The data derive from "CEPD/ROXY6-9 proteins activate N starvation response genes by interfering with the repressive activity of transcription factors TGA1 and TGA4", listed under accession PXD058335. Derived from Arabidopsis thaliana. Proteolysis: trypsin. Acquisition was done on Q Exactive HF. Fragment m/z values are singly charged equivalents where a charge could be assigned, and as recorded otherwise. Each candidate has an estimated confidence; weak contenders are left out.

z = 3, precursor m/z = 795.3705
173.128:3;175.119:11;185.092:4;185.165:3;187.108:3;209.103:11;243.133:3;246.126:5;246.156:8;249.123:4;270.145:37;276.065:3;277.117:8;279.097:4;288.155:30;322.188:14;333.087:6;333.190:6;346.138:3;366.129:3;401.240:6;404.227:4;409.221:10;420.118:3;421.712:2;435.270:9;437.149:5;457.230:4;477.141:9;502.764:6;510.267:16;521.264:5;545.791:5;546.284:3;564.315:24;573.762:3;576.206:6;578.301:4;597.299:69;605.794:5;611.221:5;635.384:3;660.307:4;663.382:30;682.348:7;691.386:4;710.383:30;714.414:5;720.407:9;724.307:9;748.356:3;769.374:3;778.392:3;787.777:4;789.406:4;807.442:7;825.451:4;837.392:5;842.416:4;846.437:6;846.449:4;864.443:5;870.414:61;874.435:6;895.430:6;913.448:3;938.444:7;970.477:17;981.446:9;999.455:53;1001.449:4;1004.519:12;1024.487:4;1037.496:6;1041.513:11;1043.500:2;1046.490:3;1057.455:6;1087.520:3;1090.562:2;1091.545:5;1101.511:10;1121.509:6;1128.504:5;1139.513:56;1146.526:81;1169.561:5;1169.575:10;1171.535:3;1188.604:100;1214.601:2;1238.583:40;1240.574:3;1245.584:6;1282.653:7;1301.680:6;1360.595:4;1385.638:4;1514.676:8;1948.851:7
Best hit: AHILEVGSGC[+57.0215]DVFEC[+57.0215]ISTYAR - secure
PTMs: carbamidomethylation on C10 and carbamidomethylation on C15 | Elemental formula: C102H158N28O34S2 | Calculated mass: 2383.0937 Da | Precursor mass error: -1.7 ppm | Cleavages seen: 18 of 20 | Precursor neutral mass: 2383.090 Da
Peaks accounted for:
175.119  y1
209.103  b2
243.133  internal-LE
246.156  y2
249.123  internal-FE-CO
276.065  internal-C[+57.0215]D
277.117  internal-FE
322.188  b3
333.087  internal-GC[+57.0215]D
404.227  b8²⁺
409.221  y3
420.118  internal-SGC[+57.0215]D
435.270  b4
437.149  internal-FEC[+57.0215]
510.267  y4
564.315  b5
573.762  y9²⁺
597.299  y5
635.384  a6
663.382  b6
710.383  y6
720.407  b7
807.442  b8
846.449  b9-H2O
870.414  y7
981.446  y8-H2O
999.455  y8
1024.487  b10
1121.509  b11-H2O
1128.504  y9-H2O
1139.513  b11
1146.526  y9
1238.583  b12
1245.584  y10
1385.638  b13